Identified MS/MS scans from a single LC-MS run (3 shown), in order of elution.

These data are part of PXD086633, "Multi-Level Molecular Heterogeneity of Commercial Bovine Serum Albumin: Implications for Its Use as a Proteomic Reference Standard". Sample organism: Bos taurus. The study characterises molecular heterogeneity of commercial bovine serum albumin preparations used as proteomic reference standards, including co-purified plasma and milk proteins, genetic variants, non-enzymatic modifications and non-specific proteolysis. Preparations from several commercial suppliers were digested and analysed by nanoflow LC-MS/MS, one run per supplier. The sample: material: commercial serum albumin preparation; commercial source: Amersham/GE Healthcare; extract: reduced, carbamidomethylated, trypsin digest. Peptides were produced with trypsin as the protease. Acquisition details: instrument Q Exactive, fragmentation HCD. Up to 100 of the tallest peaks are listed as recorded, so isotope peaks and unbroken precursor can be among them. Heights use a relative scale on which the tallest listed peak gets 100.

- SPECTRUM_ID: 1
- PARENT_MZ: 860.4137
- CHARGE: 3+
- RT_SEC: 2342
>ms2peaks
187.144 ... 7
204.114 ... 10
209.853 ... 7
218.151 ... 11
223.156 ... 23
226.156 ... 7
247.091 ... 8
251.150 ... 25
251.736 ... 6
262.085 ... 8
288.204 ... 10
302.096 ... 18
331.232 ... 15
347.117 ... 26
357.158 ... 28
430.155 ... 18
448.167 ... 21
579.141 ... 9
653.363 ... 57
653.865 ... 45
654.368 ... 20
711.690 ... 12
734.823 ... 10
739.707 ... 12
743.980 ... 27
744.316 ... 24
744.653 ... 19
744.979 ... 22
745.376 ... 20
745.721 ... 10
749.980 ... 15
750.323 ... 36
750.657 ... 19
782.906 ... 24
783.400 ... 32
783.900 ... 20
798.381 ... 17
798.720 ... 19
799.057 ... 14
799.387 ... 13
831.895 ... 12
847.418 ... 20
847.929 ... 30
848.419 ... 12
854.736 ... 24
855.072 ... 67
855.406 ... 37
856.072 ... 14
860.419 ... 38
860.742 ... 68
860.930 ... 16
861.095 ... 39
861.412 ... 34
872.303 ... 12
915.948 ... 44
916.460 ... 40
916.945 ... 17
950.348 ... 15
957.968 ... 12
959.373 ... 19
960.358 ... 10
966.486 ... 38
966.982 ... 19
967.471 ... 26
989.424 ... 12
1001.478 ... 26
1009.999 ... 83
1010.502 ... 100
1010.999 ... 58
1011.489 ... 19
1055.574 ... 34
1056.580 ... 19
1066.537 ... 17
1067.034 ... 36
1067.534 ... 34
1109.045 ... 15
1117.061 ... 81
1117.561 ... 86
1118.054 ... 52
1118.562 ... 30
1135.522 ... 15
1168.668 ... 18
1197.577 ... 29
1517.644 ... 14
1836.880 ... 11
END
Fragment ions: 288.20 = y2, 782.91 = y13++, 847.42 = y14++, 915.95 = y15++, 966.49 = y16++, 1010.00 = y17++, 1066.54 = y18++, 1117.06 = y19++, 347.12 = b2, 448.17 = b3, 957.97 = y16-NH3++, 1001.48 = y17-NH3++, 430.16 = b3-H2O, 854.74 = precursor-NH3+++, 860.42 = precursor+++, 855.07 = precursor-NH3+++ isotope, 855.41 = precursor-NH3+++ 2nd isotope, 966.98 = y16++ isotope, 1010.50 = y17++ isotope, 1011.00 = y17++ 2nd isotope, 1067.03 = y18++ isotope, 1067.53 = y18++ 2nd isotope, 1117.56 = y19++ isotope, 1118.05 = y19++ 2nd isotope, 1118.56 = y19++ 3rd isotope
ID: WC(cam)TISTHEANKC(cam)ASFRENVLR, probable, 90%

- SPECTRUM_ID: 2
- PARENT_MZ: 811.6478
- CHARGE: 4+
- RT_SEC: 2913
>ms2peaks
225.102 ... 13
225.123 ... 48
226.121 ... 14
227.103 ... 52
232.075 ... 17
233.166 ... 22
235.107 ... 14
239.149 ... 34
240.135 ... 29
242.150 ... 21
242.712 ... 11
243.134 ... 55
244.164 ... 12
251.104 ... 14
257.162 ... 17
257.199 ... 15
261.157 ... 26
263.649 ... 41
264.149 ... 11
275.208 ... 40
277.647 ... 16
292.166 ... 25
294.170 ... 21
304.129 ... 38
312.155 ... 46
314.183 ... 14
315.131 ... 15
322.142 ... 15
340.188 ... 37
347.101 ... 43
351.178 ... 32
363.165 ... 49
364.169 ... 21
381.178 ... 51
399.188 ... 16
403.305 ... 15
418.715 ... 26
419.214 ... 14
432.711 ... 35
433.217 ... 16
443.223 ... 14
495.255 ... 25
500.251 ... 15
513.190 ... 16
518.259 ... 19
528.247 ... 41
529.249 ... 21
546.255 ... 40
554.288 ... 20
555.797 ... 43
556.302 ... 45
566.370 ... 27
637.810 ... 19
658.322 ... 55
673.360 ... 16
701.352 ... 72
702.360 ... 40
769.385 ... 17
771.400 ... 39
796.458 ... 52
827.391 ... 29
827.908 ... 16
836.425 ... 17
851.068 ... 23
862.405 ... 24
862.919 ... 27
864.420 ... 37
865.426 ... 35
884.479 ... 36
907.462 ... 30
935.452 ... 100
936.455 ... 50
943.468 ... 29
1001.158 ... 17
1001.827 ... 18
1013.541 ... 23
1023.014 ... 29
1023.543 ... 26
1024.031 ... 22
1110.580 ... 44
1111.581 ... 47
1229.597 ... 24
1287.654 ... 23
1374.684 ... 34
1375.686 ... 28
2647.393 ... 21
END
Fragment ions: 275.21 = y2, 403.31 = y3, 566.37 = y4, 796.46 = y6, 1287.65 = y10, 1374.68 = y11, 769.39 = y12++, 862.41 = y14++, 1001.16 = y25+++, 243.13 = b2, 935.45 = b16++, 257.20 = y2-H2O, 225.12 = b2-H2O, 312.16 = b3-H2O, 399.19 = b4-H2O, 546.26 = b5-H2O, 1229.60 = b11-H2O, 304.13 = internal SSF-H2O, 314.18 = internal QKG, 315.13 = internal GQE, 322.14 = internal SSF, 347.10 = internal C(cam)AD, 363.17 = internal NTF, 443.22 = internal KGQE, 364.17 = internal NTF isotope, 1375.69 = y11 isotope
ID: ELSSFIQKGQELC(cam)ADYSENTFTEYKKK, probable, 90%

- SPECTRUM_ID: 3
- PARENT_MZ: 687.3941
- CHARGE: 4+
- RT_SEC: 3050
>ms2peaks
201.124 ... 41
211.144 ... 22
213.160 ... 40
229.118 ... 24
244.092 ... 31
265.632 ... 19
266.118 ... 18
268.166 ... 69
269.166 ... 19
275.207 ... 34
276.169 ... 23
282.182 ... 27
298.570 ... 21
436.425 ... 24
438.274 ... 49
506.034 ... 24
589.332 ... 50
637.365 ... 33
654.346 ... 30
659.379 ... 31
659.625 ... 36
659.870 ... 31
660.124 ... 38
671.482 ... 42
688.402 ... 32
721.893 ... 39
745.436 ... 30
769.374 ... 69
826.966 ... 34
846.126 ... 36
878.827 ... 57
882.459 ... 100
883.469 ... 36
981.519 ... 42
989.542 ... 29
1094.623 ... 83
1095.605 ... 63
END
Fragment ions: 275.21 = y2, 438.27 = y3, 654.35 = y5, 769.37 = y6, 882.46 = y7, 981.52 = y8, 1094.62 = y9, 989.54 = y17++, 846.13 = y22+++, 211.14 = b2, 282.18 = b3, 826.97 = b15++, 201.12 = internal ID-CO, 213.16 = internal VL, 229.12 = internal ID, 244.09 = internal NE, 268.17 = internal PAV, 276.17 = internal FK, 883.47 = y7 isotope
ID: IPAVFKIDALNENKVLVLDTDYKK, probable, 90%